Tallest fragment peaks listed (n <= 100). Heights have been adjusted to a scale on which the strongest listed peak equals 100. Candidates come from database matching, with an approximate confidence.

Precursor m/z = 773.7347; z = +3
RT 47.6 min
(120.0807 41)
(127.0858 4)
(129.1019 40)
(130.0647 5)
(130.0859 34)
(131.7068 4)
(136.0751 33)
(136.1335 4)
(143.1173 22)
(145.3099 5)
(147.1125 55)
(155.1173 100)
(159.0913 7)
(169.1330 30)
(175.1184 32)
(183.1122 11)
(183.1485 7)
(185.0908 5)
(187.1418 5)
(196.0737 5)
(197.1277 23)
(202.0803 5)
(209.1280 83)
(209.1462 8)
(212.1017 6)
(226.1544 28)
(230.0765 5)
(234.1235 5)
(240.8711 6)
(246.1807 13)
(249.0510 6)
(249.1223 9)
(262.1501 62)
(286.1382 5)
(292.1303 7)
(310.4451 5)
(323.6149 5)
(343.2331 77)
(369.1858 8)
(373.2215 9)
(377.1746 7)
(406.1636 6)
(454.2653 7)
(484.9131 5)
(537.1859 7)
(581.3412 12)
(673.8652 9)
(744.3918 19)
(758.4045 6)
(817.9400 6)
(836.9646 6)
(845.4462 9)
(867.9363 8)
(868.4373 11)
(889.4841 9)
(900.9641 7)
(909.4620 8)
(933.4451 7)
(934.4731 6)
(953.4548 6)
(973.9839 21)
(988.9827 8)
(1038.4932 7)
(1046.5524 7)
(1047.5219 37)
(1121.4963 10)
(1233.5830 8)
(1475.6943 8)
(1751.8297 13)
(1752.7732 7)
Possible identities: {"(+26.02)-AKFEELNDDLFRETLEPVK": "85%", "none of these": "15%"}
Modifications: an acetaldehyde adduct on the N-terminus; Precursor mass error: +1.2 ppm; Backbone bonds with an ion: 8 of 18; Taxon: Plasmodium falciparum; Measured neutral mass: 2318.182 Da; Order not fixed by the main ion series: A1-K2, E5-L6, N7-D8, D9-E16
Peak assignments: 147.11: y_1 +K, 246.18: y_2 +V, 343.23: y_3 +P, 673.87: y_11++, 909.46: y_15++, 973.98: y_16++ +E, 1047.52: y_17++ +F, 226.15: b_2 +(+26.02)-AK, 373.22: b_3 +F, 744.39: b_6 +EEL, 988.98: b_16++, 129.10: y_1-H2O, 130.09: y_1-NH3, 454.27: y_4-H2O, 209.13: b_2-NH3, 169.13: PV-CO internal, 197.13: PV internal, 202.08: ND-CO internal, 230.08: ND internal, 120.08: F immonium

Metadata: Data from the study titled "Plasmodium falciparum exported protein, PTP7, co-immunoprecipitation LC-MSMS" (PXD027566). Taxon: Plasmodium falciparum 3D7. Experimental condition: material: infected red blood cells, mid-trophozoite stage; genotype: PTP7-GFP endogenous tag; treatment: GFP-Trap pull-down of PTP7-GFP; time: mid-trophozoite stage; medium: RPMI 1640 with human serum and AlbuMAX II, human red blood cells; extract: co-immunoprecipitation eluate (GFP-Trap). Protease: trypsin. For these measurements the instrument was Q Exactive HF.